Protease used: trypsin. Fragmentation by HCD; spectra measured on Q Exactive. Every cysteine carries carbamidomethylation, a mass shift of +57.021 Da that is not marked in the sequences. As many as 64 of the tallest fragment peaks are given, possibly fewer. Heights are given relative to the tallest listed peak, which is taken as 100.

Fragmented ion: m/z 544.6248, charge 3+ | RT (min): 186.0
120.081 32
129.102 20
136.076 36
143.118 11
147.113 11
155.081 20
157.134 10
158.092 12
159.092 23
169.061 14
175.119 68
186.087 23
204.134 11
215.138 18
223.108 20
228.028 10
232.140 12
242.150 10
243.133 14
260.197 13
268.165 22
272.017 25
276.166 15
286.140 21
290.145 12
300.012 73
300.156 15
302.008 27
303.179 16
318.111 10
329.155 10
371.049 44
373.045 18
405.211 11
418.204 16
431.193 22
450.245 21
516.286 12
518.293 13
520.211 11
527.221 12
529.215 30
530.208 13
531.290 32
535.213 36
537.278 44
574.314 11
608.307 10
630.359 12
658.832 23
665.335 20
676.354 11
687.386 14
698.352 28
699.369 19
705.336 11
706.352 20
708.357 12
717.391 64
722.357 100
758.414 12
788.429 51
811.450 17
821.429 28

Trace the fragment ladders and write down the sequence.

Charge 3+ and m/z 544.6248 put the neutral mass of the precursor at 1630.853 Da.

Reading from the C-terminal end, the y series starts at water plus a proton (19.018):
y1 175.119: +156.101 = R
y2 232.140: +57.021 = G
y3 303.179: +71.039 = A
y4 450.245: +147.066 = F
y5 537.278: +87.033 = S
y6 665.335: +128.057 = Q
y7 722.357: +57.022 = G
y8 821.429: +99.072 = V
Delta mass, final y ion to intact peptide (MH+): 810.43 = an unresolved gap

From the N-terminus, the b series, with one proton (1.007) as its origin:
b2 243.133: +242.126 = a gap that may be E + L/I, or K + N (this step gives no order)
b3 300.156: +57.023 = G
b4 431.193: +131.037 = M
b 698.352: +267.159 = an unresolved gap

From b 698.352, y 821.429 and the neutral mass: 113.09 = L/I

These steps get as far as <gap 242.126>GM<gap 267.159>LVGQSFAGR, leaving the gaps open. Mass does not tell L from I, so L stands for either.

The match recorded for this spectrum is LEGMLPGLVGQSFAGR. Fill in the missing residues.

LE weighs 242.127, for the gap of 242.126.
LPG weighs 267.158, for the gap of 267.159.
Its calculated mass is 1630.850 Da, and the precursor gives 1630.853.

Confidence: 99%
Peak identities: 120.081 imm F | 158.092 y1-NH3 | 175.119 y1 | 215.138 a2 | 232.140 y2 | 243.133 b2 | 268.165 internal LPG | 300.156 b3 | 303.179 y3 | 318.111 internal EGM | 431.193 b4 | 450.245 y4 | 537.278 y5 | 665.335 y6 | 698.352 b7 | 705.336 y7-NH3 | 722.357 y7 | 821.429 y8